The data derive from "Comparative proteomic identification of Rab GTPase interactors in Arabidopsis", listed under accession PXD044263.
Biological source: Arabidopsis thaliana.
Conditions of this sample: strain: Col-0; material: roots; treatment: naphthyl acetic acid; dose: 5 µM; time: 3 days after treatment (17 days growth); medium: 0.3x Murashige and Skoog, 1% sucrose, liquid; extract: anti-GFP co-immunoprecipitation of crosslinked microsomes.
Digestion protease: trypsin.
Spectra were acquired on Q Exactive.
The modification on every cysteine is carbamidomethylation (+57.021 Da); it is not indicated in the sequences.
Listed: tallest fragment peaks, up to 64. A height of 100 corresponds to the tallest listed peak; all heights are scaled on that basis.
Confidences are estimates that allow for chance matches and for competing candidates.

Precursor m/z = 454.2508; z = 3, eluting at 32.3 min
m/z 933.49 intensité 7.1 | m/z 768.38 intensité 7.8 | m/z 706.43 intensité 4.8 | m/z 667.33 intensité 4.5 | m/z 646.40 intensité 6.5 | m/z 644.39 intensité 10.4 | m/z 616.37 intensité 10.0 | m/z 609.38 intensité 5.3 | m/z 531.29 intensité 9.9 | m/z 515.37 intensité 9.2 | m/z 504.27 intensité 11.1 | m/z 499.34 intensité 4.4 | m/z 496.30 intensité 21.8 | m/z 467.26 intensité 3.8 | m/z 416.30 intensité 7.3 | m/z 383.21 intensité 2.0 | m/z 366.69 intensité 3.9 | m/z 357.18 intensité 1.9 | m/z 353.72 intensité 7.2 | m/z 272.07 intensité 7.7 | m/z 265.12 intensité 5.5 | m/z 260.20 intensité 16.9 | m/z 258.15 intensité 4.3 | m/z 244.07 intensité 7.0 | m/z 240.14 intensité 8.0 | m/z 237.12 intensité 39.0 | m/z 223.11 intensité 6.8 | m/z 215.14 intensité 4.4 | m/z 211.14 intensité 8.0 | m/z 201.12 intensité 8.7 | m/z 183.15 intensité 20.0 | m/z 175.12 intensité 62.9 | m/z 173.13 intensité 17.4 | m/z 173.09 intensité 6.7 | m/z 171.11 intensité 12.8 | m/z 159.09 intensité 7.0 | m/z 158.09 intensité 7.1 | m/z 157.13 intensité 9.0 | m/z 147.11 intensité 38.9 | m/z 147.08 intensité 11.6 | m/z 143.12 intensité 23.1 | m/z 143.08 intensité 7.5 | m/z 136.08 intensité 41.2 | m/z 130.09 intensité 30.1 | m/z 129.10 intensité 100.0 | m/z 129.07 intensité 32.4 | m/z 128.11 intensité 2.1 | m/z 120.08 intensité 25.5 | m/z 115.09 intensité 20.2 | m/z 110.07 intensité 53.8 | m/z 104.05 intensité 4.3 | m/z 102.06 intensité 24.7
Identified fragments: {"y1": 175.12, "y3": 416.30, "y4": 515.37, "y8": 933.49, "y8++": 467.26, "b2": 258.15, "y1-NH3": 158.09, "b2-H2O": 240.14, "a1": 102.06}
Candidate sequences:
#1 EKGLSSDEVLKR (confidence 90%)
Formula: C57H101N17O21; Error: -3.8 ppm; Intensity explained: 17%; Observed mass: 1359.731 Da